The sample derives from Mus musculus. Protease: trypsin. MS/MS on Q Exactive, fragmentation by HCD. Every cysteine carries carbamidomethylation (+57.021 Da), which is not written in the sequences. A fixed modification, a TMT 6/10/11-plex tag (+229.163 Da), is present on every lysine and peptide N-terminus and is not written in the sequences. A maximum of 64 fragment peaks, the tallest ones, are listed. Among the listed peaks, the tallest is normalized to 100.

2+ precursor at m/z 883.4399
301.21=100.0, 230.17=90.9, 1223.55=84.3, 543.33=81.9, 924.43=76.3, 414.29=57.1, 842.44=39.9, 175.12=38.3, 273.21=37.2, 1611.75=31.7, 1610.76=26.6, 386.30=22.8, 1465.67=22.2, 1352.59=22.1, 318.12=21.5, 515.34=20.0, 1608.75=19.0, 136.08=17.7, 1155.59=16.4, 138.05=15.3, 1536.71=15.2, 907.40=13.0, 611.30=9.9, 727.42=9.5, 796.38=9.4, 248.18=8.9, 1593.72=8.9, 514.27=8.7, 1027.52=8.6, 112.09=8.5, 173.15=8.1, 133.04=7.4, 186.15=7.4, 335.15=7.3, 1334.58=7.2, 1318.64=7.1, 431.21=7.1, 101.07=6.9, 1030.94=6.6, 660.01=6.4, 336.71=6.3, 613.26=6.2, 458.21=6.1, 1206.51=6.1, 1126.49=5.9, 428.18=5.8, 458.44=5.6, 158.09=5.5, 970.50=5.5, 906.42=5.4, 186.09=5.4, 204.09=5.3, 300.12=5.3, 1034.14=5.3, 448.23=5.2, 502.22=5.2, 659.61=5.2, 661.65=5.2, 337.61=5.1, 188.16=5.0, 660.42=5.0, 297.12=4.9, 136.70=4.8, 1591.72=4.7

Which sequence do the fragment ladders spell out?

For the precursor at m/z 883.4399 in charge state 2+, the neutral mass is 1764.865 Da.

With water plus a proton (19.018) as the starting point, the y ladder from the C-terminus reads:
y1 175.12: +156.10 = R
y2 335.15: +160.03 = C(+57.02)
y3 448.23: +113.08 = L/I
y4 611.30: +163.07 = Y
y6 796.38: +185.08 = possibly A + N, or G + Q (order not shown)
y7 924.43: +128.05 = Q
y9 1126.49: +202.06 = possibly A + M, or D + S (order not shown)
y10 1223.55: +97.06 = P
y11 1352.59: +129.04 = E
y12 1465.67: +113.08 = L/I
Last y -> MH+ (whole peptide): 300.20 = A with the terminal +229.16

With a proton (1.007) as the starting point, the b ladder from the N-terminus reads:
b1 301.21: +300.20 = A with the terminal +229.16
b2 414.29: +113.08 = L/I
b3 543.33: +129.04 = E
b5 727.42: +184.09 = possibly P + S (order not shown)
b6 842.44: +115.02 = D
b7 970.50: +128.06 = Q
b8 1027.52: +57.02 = G
b9 1155.59: +128.07 = Q
b10 1318.64: +163.05 = Y
Step from the last b ion to MH+ less water: 429.22 = an open gap

Across the two ladders, b 727.42 to the complement of y 1126.49: 87.03 = S

The match is the peptide AIEPSDQGQYLCR. Its calculated mass is 1764.867 Da. The ladders do not distinguish L from I.

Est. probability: 0.99
Matched peaks:
m/z 101.07: immonium Q
m/z 112.09: immonium R-NH3
m/z 133.04: immonium C(cam)
m/z 136.08: immonium Y
m/z 158.09: y1-NH3
m/z 175.12: y1
m/z 186.09: int(QG)
m/z 230.17: whole tag
m/z 273.21: a1
m/z 300.12: int(PSD)
m/z 301.21: b1
m/z 318.12: y2-NH3
m/z 335.15: y2
m/z 386.30: a2
m/z 414.29: b2
m/z 428.18: int(PSDQ)
m/z 431.21: y3-NH3
m/z 448.23: y3
m/z 515.34: a3
m/z 543.33: b3
m/z 611.30: y4
m/z 613.26: int(PSDQGQ)
m/z 727.42: b5
m/z 796.38: y6
m/z 842.44: b6
m/z 907.40: y7-NH3
m/z 924.43: y7
m/z 970.50: b7
m/z 1027.52: b8
m/z 1126.49: y9
m/z 1155.59: b9
m/z 1206.51: y10-NH3
m/z 1223.55: y10
m/z 1318.64: b10
m/z 1334.58: y11-H2O
m/z 1352.59: y11
m/z 1465.67: y12